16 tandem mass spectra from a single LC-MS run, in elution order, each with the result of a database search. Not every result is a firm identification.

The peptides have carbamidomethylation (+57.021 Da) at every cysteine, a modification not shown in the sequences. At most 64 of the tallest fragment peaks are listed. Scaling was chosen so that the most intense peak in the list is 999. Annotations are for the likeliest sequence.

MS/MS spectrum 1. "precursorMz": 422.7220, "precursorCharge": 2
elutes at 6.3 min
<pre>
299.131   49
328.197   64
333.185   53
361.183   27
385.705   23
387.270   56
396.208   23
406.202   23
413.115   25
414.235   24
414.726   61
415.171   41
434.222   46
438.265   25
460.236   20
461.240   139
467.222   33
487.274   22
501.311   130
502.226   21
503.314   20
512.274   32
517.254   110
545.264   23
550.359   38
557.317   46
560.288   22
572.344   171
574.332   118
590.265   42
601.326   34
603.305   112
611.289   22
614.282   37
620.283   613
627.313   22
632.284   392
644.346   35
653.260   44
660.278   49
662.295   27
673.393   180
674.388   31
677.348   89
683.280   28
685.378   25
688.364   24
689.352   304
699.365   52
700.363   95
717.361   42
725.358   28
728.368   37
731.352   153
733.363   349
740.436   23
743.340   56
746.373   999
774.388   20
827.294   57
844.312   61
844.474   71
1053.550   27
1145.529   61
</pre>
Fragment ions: no ion series assigned
Ranked matches: unknown

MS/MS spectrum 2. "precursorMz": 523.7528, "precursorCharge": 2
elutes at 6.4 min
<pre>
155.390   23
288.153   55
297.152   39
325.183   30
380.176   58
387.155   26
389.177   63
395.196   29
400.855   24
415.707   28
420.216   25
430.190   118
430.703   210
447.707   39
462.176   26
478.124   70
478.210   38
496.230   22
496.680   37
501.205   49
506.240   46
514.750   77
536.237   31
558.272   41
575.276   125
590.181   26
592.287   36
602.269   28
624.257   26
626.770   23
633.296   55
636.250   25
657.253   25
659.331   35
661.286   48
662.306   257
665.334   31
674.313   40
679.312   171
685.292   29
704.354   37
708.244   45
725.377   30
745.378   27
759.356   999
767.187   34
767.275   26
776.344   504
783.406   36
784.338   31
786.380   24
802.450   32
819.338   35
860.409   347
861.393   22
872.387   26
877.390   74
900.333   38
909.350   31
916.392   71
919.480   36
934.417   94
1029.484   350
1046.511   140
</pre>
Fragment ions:
  575.276 y5
  662.306 y6
  759.356 y7
  380.176 y7(2+)
  860.409 y8
  430.703 y8(2+)
  288.153 b3
  872.387 b9
  514.750 precursor-18(2+)
Ranked matches: {"SVTPSPESSR": "80%"}

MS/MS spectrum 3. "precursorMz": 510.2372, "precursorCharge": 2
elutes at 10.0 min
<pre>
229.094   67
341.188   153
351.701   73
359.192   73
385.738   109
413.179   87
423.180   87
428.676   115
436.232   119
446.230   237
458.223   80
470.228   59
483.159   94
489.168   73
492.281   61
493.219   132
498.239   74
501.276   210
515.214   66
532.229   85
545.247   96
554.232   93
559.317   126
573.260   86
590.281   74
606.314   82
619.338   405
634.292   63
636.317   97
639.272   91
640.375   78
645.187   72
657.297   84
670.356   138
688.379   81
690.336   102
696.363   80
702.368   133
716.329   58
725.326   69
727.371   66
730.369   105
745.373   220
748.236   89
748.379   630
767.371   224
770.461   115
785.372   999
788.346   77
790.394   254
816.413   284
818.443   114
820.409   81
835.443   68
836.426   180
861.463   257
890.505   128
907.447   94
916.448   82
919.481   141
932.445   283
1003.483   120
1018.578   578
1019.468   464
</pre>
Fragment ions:
  341.188 y3
  470.228 y4
  670.356 y6
  785.372 y7
  932.445 y8
  767.371 y7-18
  458.223 y8-17(2+)
  532.229 b5-18
  1019.468 precursor
Ranked matches: {"SFDSIEHGK": "80%"}

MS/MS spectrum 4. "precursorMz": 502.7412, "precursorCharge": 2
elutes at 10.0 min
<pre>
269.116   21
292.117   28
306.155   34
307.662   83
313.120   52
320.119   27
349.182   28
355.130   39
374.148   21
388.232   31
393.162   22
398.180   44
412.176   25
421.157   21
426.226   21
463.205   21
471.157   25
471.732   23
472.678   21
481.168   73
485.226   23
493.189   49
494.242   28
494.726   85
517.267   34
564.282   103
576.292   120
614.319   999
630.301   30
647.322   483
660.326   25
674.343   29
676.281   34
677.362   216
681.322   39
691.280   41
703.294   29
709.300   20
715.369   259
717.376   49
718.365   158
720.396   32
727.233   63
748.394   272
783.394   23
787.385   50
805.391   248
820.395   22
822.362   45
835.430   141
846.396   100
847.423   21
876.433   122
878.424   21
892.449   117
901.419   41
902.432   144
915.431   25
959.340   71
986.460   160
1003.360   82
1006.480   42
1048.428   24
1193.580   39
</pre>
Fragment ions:
  306.155 y2
  576.292 y5
  647.322 y6
  718.365 y7
  805.391 y8
  876.433 y9
  630.301 y6-17
  787.385 y8-18
  681.322 b9-18
  494.242 precursor-17(2+)
Ranked matches: {"GAASAAQAAMR": "90%"}
Modifications: none; Formula: C39H69N15O14S; Precursor error: -19.0 ppm; Intensity explained: 24%; Bonds covered: 6 of 10; From protein: SNF5-domain-containing protein (PDIGIT_LOCUS8049, A0A9W4UFW5)

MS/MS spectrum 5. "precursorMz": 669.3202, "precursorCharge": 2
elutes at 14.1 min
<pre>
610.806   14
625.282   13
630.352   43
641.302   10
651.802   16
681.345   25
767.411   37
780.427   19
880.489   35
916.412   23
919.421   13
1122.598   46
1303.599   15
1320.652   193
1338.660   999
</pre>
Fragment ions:
  681.345 y7
  780.427 y8
Ranked matches: {"GEAYHVGFTASAK": "60%"}

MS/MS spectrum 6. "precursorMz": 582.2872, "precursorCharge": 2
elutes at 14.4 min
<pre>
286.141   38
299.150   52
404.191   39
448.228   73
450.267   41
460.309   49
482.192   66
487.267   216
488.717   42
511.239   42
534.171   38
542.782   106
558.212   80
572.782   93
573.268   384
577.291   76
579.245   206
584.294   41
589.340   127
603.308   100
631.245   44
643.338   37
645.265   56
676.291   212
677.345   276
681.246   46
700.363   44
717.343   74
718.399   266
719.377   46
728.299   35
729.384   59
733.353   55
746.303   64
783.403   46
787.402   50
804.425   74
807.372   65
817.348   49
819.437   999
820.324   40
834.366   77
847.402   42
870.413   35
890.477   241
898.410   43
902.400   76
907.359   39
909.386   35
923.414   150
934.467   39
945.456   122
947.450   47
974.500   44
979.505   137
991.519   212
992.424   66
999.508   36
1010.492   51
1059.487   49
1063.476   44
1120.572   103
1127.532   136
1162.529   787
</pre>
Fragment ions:
  460.309 y4
  718.399 y6
  819.437 y7
  890.477 y8
  991.519 y9
  974.500 y9-17
  487.267 y9-18(2+)
  898.410 b9-18
Ranked matches: {"GDTATEEVLTK": "90%"}
Modifications: none; Formula: C48H82N12O21; Precursor error: -10.2 ppm; Intensity explained: 29%; Bonds covered: 5 of 10; From protein: GDP/GTP exchange factor Sec2 N-terminal domain-containing protein (PDIGIT_LOCUS8866, A0A9W4XSC4)

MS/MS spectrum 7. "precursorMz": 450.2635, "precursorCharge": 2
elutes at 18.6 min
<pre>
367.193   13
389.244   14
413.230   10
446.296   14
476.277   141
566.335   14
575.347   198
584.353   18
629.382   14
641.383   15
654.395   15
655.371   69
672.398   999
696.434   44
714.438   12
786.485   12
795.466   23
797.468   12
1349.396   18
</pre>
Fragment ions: no ion series assigned
Ranked matches: unassigned

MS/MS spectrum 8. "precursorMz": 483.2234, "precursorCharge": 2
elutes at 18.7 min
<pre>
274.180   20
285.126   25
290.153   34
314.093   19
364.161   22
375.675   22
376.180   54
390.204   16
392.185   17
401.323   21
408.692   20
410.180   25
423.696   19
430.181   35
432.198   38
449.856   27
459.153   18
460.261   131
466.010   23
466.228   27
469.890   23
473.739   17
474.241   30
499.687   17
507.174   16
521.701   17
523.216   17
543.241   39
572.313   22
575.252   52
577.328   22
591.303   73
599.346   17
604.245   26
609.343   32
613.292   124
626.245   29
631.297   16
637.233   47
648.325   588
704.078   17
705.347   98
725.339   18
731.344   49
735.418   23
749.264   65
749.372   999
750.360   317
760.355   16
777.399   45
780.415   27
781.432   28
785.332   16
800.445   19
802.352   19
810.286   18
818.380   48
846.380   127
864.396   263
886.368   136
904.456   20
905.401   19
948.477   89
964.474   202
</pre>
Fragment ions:
  460.261 y3
  591.303 y4
  648.325 y5
  749.372 y6
  864.396 y7
  631.297 y5-17
  846.380 y7-18
  423.696 y7-18(2+)
Ranked matches: {"TDTGMWVR": "95%"}
Modifications: none; Formula: C41H64N12O13S; Precursor error: -11.8 ppm; Intensity explained: 49%; Bonds covered: 5 of 7; From protein: Tail specific protease domain-containing protein (PDIGIT_LOCUS6652, A0A9W4XIW2)

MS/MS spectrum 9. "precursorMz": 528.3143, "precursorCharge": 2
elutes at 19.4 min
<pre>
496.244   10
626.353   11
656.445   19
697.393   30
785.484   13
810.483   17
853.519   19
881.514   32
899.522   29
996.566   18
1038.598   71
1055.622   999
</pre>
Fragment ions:
  656.445 y6
  785.484 y7
  899.522 y8
  626.353 b5
  697.393 b6
  810.483 b7
  881.514 b8
  496.244 b4-17
  853.519 a8
  1055.622 precursor
Ranked matches: {"RNELLALAR": "90%"}
Modifications: none; Formula: C45H82N16O13; Precursor error: -10.1 ppm; Intensity explained: 93%; Bonds covered: 7 of 8; From protein: Stress response protein ish1 (PDIGIT_LOCUS13214, A0A9W4USA5)

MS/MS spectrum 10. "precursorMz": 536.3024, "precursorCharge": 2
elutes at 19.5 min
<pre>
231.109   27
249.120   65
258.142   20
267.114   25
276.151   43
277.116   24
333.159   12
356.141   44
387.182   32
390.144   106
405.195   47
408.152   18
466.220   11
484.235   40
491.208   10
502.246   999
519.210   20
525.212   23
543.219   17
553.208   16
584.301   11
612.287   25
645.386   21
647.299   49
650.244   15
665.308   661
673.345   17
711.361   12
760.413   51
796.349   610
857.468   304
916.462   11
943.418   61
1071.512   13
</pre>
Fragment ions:
  645.386 y6
  760.413 y7
  857.468 y8
Ranked matches: {"TLPDTQGIVK": "75%"}

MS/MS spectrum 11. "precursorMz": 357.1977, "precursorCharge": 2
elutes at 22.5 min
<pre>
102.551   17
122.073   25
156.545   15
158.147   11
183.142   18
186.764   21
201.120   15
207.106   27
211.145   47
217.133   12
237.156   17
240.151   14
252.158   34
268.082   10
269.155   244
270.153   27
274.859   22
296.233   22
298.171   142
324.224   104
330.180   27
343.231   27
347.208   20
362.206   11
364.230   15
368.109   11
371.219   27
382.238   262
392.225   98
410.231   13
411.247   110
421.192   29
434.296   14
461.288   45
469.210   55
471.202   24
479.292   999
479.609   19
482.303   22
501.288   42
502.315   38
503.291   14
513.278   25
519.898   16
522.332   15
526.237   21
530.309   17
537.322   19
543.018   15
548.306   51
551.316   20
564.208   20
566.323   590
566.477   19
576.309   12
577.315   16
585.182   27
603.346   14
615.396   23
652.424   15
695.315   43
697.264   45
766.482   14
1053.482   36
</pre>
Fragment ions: no ion series assigned
Ranked matches: not identified

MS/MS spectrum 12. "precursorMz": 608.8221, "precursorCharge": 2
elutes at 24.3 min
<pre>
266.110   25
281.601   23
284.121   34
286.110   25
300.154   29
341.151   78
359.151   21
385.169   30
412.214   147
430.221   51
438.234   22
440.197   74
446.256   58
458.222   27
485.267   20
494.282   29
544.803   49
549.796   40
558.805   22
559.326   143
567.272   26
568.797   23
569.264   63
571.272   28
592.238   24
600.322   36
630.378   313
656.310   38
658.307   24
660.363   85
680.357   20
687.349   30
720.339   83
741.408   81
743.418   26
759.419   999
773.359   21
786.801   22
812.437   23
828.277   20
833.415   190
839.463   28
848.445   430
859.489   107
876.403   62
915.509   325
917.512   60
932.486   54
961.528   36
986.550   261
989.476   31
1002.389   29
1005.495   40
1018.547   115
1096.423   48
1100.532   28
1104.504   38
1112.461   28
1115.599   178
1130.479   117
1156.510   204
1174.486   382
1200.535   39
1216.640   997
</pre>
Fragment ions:
  446.256 y4
  630.378 y6
  759.419 y7
  915.509 y9
  986.550 y10
  359.151 b4
  458.222 b5
  658.307 b7
  741.408 y7-18
  485.267 y10-17(2+)
  284.121 b3-18
  569.264 b6-18
  1216.640 precursor
  300.154 int(VEA)
Ranked matches: {"ETAGVEAIDIAK": "95%"}
Modifications: none; Formula: C52H89N13O20; Precursor error: -4.1 ppm; Intensity explained: 48%; Bonds covered: 7 of 11; From protein: Glycine cleavage system P protein (PDIGIT_LOCUS13125, A0A9W4UR72)

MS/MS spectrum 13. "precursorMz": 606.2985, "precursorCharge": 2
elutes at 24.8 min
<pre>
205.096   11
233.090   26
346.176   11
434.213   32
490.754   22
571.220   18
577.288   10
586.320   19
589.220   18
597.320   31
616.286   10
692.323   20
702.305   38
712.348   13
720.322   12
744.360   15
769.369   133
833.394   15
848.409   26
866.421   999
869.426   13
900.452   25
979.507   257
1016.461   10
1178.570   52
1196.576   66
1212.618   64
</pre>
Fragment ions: no ion series assigned
Ranked matches: no reliable match

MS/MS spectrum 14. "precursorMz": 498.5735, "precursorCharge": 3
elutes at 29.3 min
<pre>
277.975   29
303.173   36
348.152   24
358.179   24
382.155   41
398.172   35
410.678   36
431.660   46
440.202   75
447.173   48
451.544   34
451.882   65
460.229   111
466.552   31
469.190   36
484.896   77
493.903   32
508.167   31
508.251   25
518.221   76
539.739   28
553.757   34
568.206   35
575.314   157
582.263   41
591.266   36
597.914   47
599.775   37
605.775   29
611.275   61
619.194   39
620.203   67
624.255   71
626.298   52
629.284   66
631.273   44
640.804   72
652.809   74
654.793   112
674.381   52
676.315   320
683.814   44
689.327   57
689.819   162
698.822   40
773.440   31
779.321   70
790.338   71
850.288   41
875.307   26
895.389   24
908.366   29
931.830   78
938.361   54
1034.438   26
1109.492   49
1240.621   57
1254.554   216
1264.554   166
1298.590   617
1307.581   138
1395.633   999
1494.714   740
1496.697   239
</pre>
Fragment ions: no ion series assigned
Ranked matches: not identified

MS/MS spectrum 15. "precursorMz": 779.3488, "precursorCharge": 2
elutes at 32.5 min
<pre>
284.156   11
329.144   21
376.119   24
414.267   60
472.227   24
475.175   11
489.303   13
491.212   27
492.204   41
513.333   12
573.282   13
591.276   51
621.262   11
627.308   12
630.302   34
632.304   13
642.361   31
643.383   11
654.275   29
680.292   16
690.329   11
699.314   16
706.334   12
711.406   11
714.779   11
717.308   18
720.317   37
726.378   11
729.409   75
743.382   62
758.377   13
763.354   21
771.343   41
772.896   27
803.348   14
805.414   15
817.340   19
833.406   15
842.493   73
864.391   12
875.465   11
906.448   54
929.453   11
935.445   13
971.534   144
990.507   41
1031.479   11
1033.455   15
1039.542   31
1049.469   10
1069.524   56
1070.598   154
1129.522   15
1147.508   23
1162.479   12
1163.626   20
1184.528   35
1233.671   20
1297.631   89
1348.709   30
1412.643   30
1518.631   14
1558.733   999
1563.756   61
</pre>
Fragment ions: no ion series assigned
Ranked matches: not identified

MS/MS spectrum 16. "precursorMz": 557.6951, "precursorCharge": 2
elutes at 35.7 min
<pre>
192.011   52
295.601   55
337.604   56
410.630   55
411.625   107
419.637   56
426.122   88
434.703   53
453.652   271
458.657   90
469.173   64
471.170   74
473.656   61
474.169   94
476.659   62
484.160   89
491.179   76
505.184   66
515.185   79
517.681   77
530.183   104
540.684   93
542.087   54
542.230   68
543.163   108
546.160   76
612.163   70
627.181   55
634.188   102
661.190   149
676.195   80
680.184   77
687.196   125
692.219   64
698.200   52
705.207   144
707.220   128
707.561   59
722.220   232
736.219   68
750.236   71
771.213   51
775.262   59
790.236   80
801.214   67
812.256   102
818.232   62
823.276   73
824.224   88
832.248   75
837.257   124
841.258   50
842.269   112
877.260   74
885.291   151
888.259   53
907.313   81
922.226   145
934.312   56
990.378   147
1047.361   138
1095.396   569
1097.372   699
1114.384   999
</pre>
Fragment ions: no ion series assigned
Ranked matches: no peptide assigned

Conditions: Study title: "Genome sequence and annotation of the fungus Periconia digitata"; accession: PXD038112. The biological source of the sample is Periconia digitata. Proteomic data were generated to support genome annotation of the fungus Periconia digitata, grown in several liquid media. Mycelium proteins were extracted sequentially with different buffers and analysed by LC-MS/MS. Sample details: strain: Y3 (CNCM I-4278); material: mycelium. enzyme=trypsin. The mass spectrometer used for acquisition was timsTOF Pro.